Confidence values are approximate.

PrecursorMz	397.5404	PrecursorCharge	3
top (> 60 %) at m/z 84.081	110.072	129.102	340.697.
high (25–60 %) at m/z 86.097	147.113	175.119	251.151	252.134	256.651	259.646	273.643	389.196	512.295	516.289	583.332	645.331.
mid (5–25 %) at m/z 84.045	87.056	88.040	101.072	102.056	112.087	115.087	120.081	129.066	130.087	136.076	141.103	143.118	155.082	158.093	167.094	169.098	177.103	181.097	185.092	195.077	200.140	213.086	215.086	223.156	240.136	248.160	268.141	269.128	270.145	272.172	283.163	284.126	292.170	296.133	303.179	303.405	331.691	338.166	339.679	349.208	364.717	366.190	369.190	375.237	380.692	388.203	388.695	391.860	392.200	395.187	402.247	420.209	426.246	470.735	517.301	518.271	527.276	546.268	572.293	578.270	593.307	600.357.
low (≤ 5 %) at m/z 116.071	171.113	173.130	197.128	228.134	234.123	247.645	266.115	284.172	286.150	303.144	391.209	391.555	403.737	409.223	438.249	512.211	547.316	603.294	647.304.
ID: HLTH[+57.0215]ENVQR
Confidence in the match: 70%
Ion assignments:
- Imm-E-18, 84.045
- Imm-L/I, 86.097
- Imm-N, 87.056
- Imm-Q, 101.072
- Imm-E, 102.056
- Imm-H, 110.072
- Imm-R-17, 112.087
- y1-17, 158.093
- y1, 175.119
- a2, 223.156
- b2, 251.151
- b4^2, 273.643
- y2-17, 286.150
- y2, 303.179
- b5^2, 338.166
- LTH[+57.0215]-18 internal, 391.209
- precursor-17^3, 391.860
- b6^2, 395.187
- y3, 402.247
- LTH[+57.0215] internal, 409.223
- y6^2, 420.209
- y7^2, 470.735
- y4, 516.289
- y8-18^2, 518.271
- y8^2, 527.276
- y5, 645.331

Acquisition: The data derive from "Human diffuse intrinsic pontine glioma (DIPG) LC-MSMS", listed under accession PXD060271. Derived from Homo sapiens. Proteins were digested with trypsin. Acquisition details: instrument Q Exactive HF, fragmentation HCD.